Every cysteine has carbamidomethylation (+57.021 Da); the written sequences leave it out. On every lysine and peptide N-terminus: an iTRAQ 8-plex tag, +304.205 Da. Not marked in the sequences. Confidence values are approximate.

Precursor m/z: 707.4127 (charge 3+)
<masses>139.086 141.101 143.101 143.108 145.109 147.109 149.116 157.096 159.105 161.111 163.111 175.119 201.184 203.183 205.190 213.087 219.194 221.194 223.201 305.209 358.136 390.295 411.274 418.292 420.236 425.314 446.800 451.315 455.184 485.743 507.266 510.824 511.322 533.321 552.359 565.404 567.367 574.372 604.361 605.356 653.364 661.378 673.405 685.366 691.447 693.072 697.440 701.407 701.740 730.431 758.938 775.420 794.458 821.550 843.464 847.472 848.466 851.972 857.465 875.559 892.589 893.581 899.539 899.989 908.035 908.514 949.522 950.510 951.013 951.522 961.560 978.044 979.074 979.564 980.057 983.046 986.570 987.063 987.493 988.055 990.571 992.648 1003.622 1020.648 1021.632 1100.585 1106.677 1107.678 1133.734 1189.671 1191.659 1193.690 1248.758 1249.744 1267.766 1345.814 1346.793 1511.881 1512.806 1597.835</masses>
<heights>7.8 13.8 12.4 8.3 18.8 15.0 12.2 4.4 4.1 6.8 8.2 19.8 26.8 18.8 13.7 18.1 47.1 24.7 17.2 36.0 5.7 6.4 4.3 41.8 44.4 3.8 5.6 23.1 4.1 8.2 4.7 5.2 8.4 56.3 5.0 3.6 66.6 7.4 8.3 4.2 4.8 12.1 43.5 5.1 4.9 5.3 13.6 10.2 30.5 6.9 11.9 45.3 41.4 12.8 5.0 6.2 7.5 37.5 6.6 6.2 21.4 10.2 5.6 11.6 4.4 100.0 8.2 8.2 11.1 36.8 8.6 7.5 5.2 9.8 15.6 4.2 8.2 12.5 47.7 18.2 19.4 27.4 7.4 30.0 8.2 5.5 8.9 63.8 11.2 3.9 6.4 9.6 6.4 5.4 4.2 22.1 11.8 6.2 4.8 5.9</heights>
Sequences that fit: {"LDAGNPDIQALTKR": 0.99}
Modified residues: only the fixed ones; Calculated mass: 2119.2211 Da; Precursor mass error: -2.3 ppm; Intensity explained: 40%; Cleavages seen: 11 of 13; Protein's organism: Phaeodactylum tricornutum
Peak labels:
175.119	y1
821.550	y4
411.274	y4++
892.589	y5
446.800	y5++
1020.648	y6
510.824	y6++
1133.734	y7
567.367	y7++
1248.758	y8
1345.814	y9
673.405	y9++
730.431	y10++
758.938	y11++
794.458	y12++
851.972	y13++
418.292	b1
533.321	b2
604.361	b3
661.378	b4
775.420	b5
987.493	b7
1100.585	b8
691.447	y3-NH3
875.559	y5-NH3
1003.622	y6-NH3
843.464	y13-NH3++
390.295	a1
701.407	precursor-H2O+++
701.740	precursor-NH3+++
358.136	int. DAGN

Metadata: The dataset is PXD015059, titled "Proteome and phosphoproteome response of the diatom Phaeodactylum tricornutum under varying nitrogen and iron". The origin of the sample is Phaeodactylum tricornutum. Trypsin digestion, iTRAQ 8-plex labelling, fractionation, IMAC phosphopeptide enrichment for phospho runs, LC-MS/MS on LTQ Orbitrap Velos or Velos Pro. Experimental condition: material: cells. Proteins were cut into peptides with trypsin. Instrument: LTQ Orbitrap Velos.